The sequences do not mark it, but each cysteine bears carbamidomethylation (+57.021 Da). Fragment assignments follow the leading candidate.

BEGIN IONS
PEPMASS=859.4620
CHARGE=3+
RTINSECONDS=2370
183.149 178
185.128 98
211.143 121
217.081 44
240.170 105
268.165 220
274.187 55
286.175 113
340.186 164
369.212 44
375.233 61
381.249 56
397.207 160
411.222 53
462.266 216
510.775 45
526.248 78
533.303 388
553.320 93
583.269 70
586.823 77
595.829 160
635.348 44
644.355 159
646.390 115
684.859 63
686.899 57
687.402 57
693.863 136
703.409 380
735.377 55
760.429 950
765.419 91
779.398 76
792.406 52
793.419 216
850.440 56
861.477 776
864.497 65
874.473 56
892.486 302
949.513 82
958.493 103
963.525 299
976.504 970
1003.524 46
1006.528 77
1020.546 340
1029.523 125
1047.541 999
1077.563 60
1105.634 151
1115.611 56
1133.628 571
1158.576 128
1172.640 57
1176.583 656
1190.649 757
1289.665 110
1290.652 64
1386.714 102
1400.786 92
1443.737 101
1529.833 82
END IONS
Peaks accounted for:
y2: 274.187
y3: 375.233
y4: 462.266
y5: 533.303
y6: 646.390
y7: 703.409
y8: 760.429
y9: 861.477
y10: 976.504
y11: 1047.541
y12: 1176.583
y13: 1289.665
y14: 1386.714
y14^2+: 693.863
y15: 1443.737
b2: 185.128
b3: 286.175
b7: 793.419
b8: 892.486
b9: 963.525
b10: 1020.546
b10^2+: 510.775
b11: 1133.628
b12: 1190.649
b12^2+: 595.829
b13^2+: 644.355
b14: 1400.786
b15: 1529.833
b15^2+: 765.419
y10-18: 958.493
y11-18: 1029.523
y12-18: 1158.576
y14-18^2+: 684.859
b3-18: 268.165
b4-18: 381.249
b8-18: 874.473
b10-17: 1003.524
b11-18: 1115.611
b12-18: 1172.640
b12-18^2+: 586.823
b13-18^2+: 635.348
a8: 864.497
a11: 1105.634
internal-PL-28: 183.149
internal-PL: 211.143
internal-DT: 217.081
internal-PLE: 340.186
internal-GPLE: 397.207
internal-PLEA: 411.222
internal-PLEAD: 526.248
Shortlist:
- LATLQEHVAGLGPLEADTGGLASTVR (99%)
Modified residues: none | Molecular formula: C111H186N32O38 | Monoisotopic mass: 2575.3606 Da | Error: +1.4 ppm | Bonds covered: 20 of 25 | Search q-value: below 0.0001 | Measured neutral mass: 2575.364 Da | Residues whose order the peaks leave open: L1-A2, L4-H7, V25-R26

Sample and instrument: Biological source: Canis lupus lupus. The sample: material: periodontal ligament stem cells. The digesting enzyme was trypsin. Spectrometer: Q Exactive.